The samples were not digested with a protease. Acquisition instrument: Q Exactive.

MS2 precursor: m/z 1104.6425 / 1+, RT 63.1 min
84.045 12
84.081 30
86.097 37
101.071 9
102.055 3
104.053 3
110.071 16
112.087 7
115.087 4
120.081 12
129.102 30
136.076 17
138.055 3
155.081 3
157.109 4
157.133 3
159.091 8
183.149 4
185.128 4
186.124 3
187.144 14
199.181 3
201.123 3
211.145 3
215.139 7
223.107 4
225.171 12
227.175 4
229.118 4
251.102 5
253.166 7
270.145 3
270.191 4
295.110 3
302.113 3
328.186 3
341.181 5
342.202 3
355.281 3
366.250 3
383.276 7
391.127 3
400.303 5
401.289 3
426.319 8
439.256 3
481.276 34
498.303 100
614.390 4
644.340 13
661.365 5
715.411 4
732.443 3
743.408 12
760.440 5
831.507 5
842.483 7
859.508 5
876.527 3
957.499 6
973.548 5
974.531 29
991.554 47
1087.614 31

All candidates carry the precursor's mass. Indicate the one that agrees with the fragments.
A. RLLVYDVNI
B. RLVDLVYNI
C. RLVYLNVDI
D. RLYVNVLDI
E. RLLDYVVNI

E, i.e. RLLDYVVNI. Counting the matched b and y ions gives 5 for A, 3 for B, 2 for C, 2 for D and 7 for E.

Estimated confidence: near certain
Annotated peaks: 86.097 imm(L/I), 112.087 imm(R-NH3), 136.076 imm(Y), 199.181 internal LL-CO, 201.123 internal LD-CO, 227.175 internal LL, 229.118 internal LD, 270.191 b2, 342.202 internal LLD, 355.281 a3, 383.276 b3, 481.276 b4-NH3, 498.303 b4, 644.340 b5-NH3, 661.365 b5, 732.443 a6, 743.408 b6-NH3, 760.440 b6, 831.507 a7, 842.483 b7-NH3, 859.508 b7, 973.548 b8, 1087.614 precursor-NH3